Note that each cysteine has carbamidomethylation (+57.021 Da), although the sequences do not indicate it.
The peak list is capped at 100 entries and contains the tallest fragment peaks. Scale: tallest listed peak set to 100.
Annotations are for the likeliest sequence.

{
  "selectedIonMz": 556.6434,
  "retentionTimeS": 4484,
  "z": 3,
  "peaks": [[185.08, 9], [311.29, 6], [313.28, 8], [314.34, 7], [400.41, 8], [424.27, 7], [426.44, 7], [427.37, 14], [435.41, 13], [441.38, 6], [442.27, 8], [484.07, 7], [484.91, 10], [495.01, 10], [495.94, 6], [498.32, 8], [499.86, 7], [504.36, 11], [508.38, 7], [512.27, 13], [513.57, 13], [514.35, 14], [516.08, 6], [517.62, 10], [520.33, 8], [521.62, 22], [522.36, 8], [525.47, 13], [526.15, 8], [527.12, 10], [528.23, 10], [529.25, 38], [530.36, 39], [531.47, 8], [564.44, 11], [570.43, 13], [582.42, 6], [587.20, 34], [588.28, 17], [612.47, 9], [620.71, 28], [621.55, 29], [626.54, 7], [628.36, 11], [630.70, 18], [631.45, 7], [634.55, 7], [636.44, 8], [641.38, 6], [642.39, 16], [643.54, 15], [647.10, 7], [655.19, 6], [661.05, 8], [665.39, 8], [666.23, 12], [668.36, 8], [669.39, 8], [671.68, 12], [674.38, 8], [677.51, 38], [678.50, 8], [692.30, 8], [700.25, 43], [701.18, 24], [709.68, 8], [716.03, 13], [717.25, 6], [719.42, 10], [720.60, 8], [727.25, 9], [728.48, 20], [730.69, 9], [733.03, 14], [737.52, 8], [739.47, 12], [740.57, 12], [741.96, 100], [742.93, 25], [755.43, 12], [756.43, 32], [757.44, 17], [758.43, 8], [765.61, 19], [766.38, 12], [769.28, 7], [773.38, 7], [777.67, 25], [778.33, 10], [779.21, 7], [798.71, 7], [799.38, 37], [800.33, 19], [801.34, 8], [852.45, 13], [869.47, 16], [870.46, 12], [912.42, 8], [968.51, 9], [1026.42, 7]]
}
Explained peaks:
313.28  y2 +K[Label:2H(4)]R[Label:13C(6)]
442.27  y3 +E
529.25  y4 +S
642.39  y5 +L
756.43  y6 +N
869.47  y7 +L
435.41  y7^2
968.51  y8 +V
484.91  y8^2
737.52  y12^2
587.20  b5
700.25  b6 +L
799.38  b7 +V
400.41  b7^2
912.42  b8 +L
1026.42  b9 +N
570.43  b10^2 +L
512.27  y4-17
588.28  b5 M+1
701.18  b6 M+1
757.44  y6 M+1
800.33  b7 M+1
Assignment: HGDNYLVLNLSEK[Label:2H(4)]R[Label:13C(6)]
Match confidence: near certain
Formula: C66[13C]6H112[2H]4N22O23
Theoretical neutral mass: 1666.9036 Da
Error: +2.9 ppm
Matched intensity: 29%
Bond coverage: 9 of 13
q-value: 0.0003
Observed mass: 1666.908 Da
Residues the ladder does not order: H1-G2, D3-Y5, K13-R14

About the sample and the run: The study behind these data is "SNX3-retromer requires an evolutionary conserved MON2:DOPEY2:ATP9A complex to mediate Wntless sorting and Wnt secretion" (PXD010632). The sample comes from Homo sapiens. Sample details: strain: RPE-1; material: cell lysate; extract: GFP nanotrap immunoprecipitation; silac channels: GFP (light), GFP-SNX3 (medium), GFP-SNX12 (heavy). Proteins were digested with trypsin. The measurements used LTQ Orbitrap Velos as the mass spectrometer and CID for fragmentation. Fragment m/z values are accurate only to about 0.5.